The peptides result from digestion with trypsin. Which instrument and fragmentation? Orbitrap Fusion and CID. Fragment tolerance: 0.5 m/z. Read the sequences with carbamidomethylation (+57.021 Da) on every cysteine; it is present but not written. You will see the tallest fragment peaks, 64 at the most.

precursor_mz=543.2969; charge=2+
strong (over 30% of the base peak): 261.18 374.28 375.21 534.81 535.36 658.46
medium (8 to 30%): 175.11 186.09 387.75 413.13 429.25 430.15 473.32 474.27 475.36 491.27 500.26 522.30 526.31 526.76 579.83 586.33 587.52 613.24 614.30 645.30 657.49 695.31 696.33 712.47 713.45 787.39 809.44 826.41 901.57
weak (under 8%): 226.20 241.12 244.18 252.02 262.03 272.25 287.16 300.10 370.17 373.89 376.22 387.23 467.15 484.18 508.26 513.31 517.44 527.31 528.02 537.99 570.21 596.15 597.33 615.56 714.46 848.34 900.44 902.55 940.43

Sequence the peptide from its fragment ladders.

The neutral mass is 1084.579 Da for the 2+ precursor at m/z 543.2969.

The y series is read from the C-terminus and starts from water plus a proton (19.018):
y2 261.18: +242.16 = a gap (could be E + L/I, or K/Q + N, in either order)
y3 374.28: +113.10 = L/I
y4 473.32: +99.04 = V
y5 586.33: +113.01 = L/I
y6 657.49: +71.16 = A
How far from the last y ion to MH+? 428.10 = a gap of unknown composition

From the N-terminus, the b series, with one proton (1.007) as its origin:
b2 186.09: +185.08 = a gap (could be A + N, or G + K/Q, in either order)
b3 300.10: +114.01 = N
b4 429.25: +129.15 = E
b5 500.26: +71.01 = A
b6 613.24: +112.98 = L/I
b7 712.47: +99.23 = V
From the last b ion to the whole peptide (MH+, less water): 355.11 = a gap of unknown composition

Partial sequence: [185.08]NEALVL[242.16]. Mass does not tell L from I, so L stands for either.

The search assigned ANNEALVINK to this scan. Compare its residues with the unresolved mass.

AN weighs 185.080, for the gap of 185.08.
NK weighs 242.138, for the gap of 242.16.
Calculated mass 1084.588 Da; observed 1084.579 Da.

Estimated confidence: 0.99
Peak identities:
* 261.18 = y2
* 374.28 = y3
* 473.32 = y4
* 586.33 = y5
* 657.49 = y6
* 186.09 = b2
* 300.10 = b3
* 429.25 = b4
* 500.26 = b5
* 613.24 = b6
* 712.47 = b7
* 244.18 = y2-NH3
* 695.31 = b7-NH3
* 272.25 = a3